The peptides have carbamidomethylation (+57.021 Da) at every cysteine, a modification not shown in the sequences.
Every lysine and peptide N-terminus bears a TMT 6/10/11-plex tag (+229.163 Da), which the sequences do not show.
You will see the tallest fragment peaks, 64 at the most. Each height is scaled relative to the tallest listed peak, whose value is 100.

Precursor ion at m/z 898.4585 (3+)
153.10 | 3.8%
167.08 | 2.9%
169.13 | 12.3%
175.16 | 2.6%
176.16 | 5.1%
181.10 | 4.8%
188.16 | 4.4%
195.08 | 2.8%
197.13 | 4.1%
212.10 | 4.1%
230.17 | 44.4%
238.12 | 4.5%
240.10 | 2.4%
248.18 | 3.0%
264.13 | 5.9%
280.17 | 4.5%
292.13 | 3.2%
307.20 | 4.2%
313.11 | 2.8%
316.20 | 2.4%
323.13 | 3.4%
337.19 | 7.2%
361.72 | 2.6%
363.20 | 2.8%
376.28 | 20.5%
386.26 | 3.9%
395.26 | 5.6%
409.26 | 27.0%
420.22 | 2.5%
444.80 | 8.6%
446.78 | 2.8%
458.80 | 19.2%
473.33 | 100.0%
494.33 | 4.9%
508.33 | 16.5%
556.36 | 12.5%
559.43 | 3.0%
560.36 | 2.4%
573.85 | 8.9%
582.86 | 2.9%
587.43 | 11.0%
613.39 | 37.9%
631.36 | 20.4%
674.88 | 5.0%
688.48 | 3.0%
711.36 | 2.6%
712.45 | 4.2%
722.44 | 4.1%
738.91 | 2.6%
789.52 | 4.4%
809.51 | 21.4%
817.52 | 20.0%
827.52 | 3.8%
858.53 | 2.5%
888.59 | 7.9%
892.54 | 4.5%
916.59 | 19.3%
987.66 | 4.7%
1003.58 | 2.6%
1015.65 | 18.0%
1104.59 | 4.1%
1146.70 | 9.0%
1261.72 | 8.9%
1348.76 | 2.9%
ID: KTEVVMN(deam)S(ph)QQTPVGT(ph)PK via the M+1 peak
Match probability: 0.85
Close rivals: -
Chemical formula: C102[13C]12H195N24[15N]3O40P2S; Calculated monoisotopic mass: 2691.3564 Da; Explained intensity: 77%; Measured neutral mass: 2692.354 Da (M+1 peak); Stretches of unproven order: S8-V13, G14-T15
Peak identities: internal-PV-CO (169.13), internal-PV (197.13), tag ion (230.17), y4-H3PO4^2 (307.20), y1 (376.28), b3^2 (409.26), b4^2 (458.80), y2 (473.33), b5^2 (508.33), y3-H3PO4 (556.36), a1 (559.43), b6^2 (573.85), b1 (587.43), y4-H3PO4 (613.39), b7^2 (631.36), b2 (688.48), y4 (711.36), y5-H3PO4 (712.45), a3 (789.52), y6-H3PO4 (809.51), b3 (817.52), a4 (888.59), b4 (916.59), a5 (987.66), b5 (1015.65), b6 (1146.70), b7 (1261.72)

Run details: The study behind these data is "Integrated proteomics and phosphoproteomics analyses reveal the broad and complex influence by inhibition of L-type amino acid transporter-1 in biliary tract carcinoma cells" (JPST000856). The sample comes from Homo sapiens. Sample conditions: strain: KKU-100; material: biliary tract cancer cells; extract: IMAC phosphopeptide enrichment. Digestion was done with trypsin. Data were collected on Q Exactive.